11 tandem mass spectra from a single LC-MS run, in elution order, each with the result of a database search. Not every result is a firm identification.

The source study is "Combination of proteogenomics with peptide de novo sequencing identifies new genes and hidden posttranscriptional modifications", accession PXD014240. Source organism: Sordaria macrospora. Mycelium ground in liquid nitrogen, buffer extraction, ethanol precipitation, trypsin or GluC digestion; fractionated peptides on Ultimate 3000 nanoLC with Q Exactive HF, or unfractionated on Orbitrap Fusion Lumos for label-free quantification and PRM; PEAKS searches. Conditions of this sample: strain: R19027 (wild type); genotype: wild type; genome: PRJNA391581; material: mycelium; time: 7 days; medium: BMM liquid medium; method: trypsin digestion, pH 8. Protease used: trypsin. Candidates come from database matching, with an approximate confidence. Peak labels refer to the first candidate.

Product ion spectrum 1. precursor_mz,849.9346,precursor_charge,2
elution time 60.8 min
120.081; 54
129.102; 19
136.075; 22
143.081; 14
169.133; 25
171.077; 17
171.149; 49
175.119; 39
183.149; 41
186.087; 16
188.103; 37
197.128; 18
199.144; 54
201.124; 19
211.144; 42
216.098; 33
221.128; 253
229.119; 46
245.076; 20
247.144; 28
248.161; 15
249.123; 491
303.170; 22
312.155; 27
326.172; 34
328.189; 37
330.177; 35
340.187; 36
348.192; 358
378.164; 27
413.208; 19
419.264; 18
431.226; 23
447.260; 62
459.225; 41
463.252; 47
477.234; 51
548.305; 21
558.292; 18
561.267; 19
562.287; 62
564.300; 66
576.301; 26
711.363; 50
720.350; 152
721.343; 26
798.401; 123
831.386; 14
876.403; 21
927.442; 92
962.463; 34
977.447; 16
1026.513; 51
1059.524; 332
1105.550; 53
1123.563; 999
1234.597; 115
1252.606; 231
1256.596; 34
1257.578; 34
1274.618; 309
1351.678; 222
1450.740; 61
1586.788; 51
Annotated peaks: none made
Ranking: none found

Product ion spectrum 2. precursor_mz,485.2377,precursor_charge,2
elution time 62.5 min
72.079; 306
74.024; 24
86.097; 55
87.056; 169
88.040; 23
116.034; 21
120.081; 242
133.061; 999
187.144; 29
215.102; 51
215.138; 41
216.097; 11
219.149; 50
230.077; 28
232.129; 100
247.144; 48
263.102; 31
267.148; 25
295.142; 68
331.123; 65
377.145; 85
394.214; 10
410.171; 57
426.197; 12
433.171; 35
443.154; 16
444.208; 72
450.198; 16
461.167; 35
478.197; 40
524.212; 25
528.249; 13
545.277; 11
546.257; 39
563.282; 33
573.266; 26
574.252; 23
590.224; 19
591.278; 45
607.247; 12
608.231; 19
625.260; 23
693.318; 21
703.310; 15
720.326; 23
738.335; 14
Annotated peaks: none made
Ranking: none found

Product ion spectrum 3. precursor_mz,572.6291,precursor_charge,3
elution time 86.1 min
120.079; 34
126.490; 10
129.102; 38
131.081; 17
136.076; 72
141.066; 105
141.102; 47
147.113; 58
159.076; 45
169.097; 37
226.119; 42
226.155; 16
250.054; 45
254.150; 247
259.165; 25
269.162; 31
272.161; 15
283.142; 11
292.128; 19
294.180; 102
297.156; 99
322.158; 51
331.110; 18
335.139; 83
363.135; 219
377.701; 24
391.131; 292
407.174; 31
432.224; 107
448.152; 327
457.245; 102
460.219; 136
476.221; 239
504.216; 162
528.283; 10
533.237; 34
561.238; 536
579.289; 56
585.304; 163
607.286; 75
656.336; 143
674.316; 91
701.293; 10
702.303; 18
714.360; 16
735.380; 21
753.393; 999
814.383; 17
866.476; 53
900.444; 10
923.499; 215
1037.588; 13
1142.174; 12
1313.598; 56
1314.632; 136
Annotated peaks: none made
Ranking: not identified

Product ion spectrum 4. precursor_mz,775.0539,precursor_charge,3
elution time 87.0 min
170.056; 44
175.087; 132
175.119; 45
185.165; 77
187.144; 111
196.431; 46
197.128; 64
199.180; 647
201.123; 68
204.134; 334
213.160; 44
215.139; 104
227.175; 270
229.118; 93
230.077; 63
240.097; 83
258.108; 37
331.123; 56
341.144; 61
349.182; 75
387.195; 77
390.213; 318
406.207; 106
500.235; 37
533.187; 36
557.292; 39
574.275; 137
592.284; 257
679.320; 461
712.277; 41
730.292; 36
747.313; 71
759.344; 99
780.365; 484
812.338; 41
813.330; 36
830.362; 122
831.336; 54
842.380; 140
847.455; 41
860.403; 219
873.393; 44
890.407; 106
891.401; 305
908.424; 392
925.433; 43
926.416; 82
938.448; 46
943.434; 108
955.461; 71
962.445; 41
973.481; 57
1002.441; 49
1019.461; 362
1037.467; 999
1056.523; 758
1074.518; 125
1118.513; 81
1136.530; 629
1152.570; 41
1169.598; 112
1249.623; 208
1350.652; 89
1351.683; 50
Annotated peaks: none made
Ranking: unidentified

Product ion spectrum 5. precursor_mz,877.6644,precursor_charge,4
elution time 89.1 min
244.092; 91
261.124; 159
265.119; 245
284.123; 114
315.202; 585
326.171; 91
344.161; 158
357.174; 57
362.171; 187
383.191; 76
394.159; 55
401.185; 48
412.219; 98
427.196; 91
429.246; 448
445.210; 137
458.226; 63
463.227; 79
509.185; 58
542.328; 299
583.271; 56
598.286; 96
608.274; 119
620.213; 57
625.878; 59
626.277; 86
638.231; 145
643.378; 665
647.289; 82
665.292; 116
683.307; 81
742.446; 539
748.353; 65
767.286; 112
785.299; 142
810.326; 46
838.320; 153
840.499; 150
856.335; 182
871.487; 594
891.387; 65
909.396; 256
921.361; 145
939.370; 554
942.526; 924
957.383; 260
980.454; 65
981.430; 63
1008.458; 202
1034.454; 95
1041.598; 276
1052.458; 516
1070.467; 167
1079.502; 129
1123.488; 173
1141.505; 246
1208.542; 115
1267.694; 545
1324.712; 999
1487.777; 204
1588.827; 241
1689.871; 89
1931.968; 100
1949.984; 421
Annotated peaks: none made
Ranking: not identified

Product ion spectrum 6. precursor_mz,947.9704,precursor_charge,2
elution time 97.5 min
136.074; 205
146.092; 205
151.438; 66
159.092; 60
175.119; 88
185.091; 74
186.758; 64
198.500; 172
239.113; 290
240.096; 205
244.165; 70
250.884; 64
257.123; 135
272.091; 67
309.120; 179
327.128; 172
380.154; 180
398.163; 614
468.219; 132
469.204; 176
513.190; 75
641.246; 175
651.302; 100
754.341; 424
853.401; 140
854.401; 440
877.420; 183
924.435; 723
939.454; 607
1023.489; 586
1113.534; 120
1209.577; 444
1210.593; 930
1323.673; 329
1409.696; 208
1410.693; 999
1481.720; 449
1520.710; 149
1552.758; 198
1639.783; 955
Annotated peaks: none made
Ranking: unassigned

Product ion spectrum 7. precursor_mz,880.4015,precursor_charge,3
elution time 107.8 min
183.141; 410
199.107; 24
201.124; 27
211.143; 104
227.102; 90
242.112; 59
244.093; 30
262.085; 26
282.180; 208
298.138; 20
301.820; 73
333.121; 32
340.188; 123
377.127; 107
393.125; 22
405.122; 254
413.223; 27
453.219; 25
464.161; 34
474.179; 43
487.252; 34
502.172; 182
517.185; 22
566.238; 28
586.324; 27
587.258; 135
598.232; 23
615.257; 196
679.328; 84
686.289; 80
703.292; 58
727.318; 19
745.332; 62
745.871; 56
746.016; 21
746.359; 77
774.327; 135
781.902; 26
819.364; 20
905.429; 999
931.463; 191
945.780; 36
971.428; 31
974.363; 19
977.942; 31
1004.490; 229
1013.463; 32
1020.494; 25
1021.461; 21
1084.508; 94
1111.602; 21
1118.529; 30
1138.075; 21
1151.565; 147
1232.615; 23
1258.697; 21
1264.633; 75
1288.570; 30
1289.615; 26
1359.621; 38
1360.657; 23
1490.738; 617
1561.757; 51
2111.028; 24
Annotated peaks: none made
Ranking: unassigned

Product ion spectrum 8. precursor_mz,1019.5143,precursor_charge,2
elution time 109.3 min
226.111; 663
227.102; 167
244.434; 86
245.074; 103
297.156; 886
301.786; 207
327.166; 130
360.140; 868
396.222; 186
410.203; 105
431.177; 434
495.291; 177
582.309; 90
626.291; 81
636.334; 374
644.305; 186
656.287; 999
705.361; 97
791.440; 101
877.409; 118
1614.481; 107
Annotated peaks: none made
Ranking: no reliable match

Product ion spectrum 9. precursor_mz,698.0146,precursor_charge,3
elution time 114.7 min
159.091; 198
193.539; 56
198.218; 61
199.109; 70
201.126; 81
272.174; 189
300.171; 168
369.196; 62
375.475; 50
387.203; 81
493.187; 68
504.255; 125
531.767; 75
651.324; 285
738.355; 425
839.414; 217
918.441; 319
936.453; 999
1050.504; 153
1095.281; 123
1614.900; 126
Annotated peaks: none made
Ranking: unassigned

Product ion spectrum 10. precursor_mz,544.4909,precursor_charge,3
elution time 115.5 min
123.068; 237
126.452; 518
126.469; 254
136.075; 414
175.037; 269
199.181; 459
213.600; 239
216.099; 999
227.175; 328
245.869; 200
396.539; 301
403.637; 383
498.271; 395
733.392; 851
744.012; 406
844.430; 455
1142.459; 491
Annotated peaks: none made
Ranking: no peptide assigned

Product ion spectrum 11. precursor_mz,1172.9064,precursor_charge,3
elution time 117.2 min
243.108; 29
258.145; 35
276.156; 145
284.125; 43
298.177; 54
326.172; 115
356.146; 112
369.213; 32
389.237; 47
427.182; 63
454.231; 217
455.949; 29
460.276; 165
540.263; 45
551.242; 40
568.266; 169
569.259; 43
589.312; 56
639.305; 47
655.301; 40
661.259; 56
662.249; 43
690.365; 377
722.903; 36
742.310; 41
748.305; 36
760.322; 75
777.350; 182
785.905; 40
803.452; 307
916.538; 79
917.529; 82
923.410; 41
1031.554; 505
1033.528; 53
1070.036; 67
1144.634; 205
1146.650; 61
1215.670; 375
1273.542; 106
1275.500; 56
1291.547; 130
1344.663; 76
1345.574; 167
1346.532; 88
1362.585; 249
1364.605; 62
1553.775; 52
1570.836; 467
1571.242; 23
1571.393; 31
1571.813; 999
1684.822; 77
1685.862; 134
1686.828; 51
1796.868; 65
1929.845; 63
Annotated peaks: none made
Ranking: no reliable match